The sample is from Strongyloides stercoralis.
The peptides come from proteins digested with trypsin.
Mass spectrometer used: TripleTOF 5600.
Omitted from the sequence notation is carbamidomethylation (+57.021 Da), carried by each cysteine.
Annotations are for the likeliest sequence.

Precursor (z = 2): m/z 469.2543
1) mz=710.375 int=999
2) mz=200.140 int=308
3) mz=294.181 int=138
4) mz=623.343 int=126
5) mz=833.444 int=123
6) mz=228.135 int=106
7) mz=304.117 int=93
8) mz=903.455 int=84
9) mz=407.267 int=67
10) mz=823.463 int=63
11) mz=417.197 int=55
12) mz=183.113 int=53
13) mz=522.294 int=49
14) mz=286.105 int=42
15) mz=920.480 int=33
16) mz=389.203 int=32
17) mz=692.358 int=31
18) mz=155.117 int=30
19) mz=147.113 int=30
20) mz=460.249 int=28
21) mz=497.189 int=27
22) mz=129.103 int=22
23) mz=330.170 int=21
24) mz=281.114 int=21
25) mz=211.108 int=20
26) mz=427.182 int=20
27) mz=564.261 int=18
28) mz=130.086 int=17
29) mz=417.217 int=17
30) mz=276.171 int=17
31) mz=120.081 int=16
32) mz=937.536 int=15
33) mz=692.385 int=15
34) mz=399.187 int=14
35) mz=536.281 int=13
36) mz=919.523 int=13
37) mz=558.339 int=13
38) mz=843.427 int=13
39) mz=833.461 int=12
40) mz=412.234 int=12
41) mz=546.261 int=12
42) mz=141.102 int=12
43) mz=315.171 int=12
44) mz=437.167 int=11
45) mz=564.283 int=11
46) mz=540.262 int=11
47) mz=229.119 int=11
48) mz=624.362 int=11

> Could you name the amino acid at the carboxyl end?
K, lysine.

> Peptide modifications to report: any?
None to report.

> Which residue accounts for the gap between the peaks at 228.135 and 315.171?
Gap 87.036: serine (S), residue mass 87.032.

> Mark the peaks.
y1 +K 147.113, y2 +F 294.181, y3 +L 407.267, y4 +D 522.294, y5 +T 623.343, y6 +S 710.375, y7 +L 823.463, y7++ 412.234, b2 +NL 228.135, b3 +S 315.171, y1-H2O 129.103, y1-NH3 130.086, y2-H2O 276.171, y6-H2O 692.358, b2-NH3 211.108, b4-NH3 399.187, a2 200.140, precursor-H2O++ 460.249, int DL 229.119, int STD-H2O 286.105, int STD 304.117, int TDL 330.170, int LSTD 417.197, imm F 120.081

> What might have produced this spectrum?
NLSTDLFK (prob. 0.99)